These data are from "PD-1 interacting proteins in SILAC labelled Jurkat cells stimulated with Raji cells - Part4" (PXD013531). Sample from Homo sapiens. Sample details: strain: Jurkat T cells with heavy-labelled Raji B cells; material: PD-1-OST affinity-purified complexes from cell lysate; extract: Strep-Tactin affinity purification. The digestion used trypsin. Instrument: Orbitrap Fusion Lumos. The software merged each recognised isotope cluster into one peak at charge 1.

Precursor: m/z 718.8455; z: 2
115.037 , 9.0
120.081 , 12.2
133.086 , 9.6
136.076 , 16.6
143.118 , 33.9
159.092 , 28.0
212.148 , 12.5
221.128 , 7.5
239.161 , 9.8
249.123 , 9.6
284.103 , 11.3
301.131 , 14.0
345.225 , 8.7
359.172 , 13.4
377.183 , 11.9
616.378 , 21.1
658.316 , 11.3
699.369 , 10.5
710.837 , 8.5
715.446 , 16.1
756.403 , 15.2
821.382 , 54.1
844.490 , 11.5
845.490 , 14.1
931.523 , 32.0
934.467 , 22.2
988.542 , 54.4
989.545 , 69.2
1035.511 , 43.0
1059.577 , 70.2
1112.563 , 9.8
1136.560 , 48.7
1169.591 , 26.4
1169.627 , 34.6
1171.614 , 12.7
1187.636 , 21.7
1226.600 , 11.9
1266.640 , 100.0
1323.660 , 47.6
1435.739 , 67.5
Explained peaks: 658.32 y5, 821.38 y6, 934.47 y7, 1035.51 y8, 1136.56 y9, 301.13 b2, 284.10 b2-NH3, 136.08 Imm-Y, 159.09 Imm-W
Candidates, best first: {"WNTTLYEGTWR(+10.01)": "99%"}
Modifications: a heavy SILAC label on R11
Calculated monoisotopic mass: 1435.6760 Da
Intensity explained: 24%
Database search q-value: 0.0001
Protein's organism: Homo sapiens
Measured neutral mass: 1435.676 Da